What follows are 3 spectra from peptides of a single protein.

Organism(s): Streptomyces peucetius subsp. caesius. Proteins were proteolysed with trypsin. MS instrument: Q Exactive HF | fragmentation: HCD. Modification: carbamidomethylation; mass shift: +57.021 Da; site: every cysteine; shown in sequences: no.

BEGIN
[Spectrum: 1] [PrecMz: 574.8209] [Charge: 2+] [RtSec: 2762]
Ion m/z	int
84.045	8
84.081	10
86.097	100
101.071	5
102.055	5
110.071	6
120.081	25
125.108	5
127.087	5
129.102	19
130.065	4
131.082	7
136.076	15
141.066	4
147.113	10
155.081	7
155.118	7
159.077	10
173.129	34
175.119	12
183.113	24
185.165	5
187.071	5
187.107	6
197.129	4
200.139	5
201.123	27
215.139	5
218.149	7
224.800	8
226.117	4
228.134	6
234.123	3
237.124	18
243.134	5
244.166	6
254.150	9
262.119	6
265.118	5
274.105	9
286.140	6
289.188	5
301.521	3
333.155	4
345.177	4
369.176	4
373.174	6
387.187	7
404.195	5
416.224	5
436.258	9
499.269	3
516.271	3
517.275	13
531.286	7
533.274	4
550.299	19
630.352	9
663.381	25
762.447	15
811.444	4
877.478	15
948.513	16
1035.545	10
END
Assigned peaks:
* 147.113 = y1
* 218.149 = y2
* 289.188 = y3
* 436.258 = y4
* 550.299 = y5
* 663.381 = y6
* 762.447 = y7
* 877.478 = y8
* 948.513 = y9
* 1035.545 = y10
* 201.123 = b2
* 387.187 = b4
* 129.102 = y1-H2O
* 200.139 = y2-H2O
* 533.274 = y5-NH3
* 183.113 = b2-H2O
* 254.150 = b3-H2O
* 369.176 = b4-H2O
* 173.129 = a2
* 244.166 = a3
* 131.082 = SA-CO internal
* 141.066 = SA-H2O internal
* 159.077 = SA internal
* 187.071 = AD internal
* 228.134 = IN internal
* 234.123 = NF-CO internal
* 262.119 = NF internal
* 274.105 = SAD internal
* 286.140 = ADV internal
* 333.155 = NFA internal
* 373.174 = SADV internal
* 404.195 = NFAA internal
* 84.081 = immonium K-NH3
* 86.097 = immonium L/I
* 120.081 = immonium F
Match: LSADVINFAAK, confident

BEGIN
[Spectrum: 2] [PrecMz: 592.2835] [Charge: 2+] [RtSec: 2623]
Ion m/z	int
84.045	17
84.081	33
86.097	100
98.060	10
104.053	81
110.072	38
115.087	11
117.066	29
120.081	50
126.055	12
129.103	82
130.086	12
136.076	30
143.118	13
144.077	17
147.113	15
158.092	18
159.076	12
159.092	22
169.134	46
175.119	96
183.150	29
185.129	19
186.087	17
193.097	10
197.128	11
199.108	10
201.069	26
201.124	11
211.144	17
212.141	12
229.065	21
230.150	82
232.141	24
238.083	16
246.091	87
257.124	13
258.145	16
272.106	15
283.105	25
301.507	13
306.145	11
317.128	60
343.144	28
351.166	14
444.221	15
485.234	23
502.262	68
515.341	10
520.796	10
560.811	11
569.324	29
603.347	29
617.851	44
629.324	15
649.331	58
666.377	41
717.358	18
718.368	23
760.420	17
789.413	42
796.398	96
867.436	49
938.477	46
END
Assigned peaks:
* 175.119 = y1
* 502.262 = y4
* 649.331 = y5
* 796.398 = y6
* 867.436 = y7
* 938.477 = y8
* 246.091 = b2
* 317.128 = b3
* 158.092 = y1-NH3
* 485.234 = y4-NH3
* 229.065 = b2-NH3
* 257.124 = NAA internal
* 84.045 = immonium E-H2O
* 104.053 = immonium M
* 120.081 = immonium F
Match: MNAAFFPTER, confident

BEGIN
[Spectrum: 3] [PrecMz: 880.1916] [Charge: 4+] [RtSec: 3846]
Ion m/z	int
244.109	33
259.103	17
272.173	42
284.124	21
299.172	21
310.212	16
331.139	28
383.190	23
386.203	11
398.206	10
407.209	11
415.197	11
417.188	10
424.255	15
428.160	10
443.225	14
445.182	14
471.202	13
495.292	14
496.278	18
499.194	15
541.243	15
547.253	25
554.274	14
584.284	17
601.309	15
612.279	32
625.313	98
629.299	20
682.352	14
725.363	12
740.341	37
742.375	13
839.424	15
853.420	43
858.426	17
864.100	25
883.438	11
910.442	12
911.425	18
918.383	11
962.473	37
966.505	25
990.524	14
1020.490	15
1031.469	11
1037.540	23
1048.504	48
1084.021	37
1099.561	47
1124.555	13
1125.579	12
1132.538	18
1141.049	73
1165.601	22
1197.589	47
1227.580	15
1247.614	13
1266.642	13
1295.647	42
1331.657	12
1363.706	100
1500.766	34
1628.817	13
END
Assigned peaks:
* 407.209 = y3
* 554.274 = y4
* 625.313 = y5
* 740.341 = y6
* 853.420 = y7
* 966.505 = y8
* 1037.540 = y9
* 1165.601 = y10
* 1266.642 = y11
* 1363.706 = y12
* 682.352 = y12^2+
* 1500.766 = y13
* 1628.817 = y14
* 883.438 = y15^2+
* 962.473 = y17^2+
* 1048.504 = y19^2+
* 1084.021 = y20^2+
* 1141.049 = y21^2+
* 1197.589 = y22^2+
* 1295.647 = y24^2+
* 864.100 = y24^3+
* 299.172 = b3
* 386.203 = b4
* 443.225 = b5
* 629.299 = b6
* 1132.538 = y21-NH3^2+
* 612.279 = b6-NH3
* 725.363 = b7-NH3
* 910.442 = b9-H2O
* 911.425 = b9-NH3
* 601.309 = a6
* 244.109 = GW internal
* 259.103 = NSG internal
* 284.124 = DAP internal
* 310.212 = PVI internal
* 331.139 = SGW internal
* 383.190 = DAPV internal
* 398.206 = PTQA internal
* 415.197 = WID internal
* 424.255 = PVIN internal
* 445.182 = NSGW internal
* 495.292 = PVINA internal
Match: LANSGWIDAPVINAGDGTHQHPTQALLDAFTMR, confident

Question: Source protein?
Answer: Aspartate carbamoyltransferase (pyrB, A0ABY6I272).

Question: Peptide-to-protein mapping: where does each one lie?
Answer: LSADVINFAAK (67-77), LANSGWIDAPVINAGDGTHQHPTQALLDAFTMR (115-147), MNAAFFPTER (236-245).

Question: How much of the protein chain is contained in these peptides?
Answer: Sequence coverage: 54/325 residues, 17%.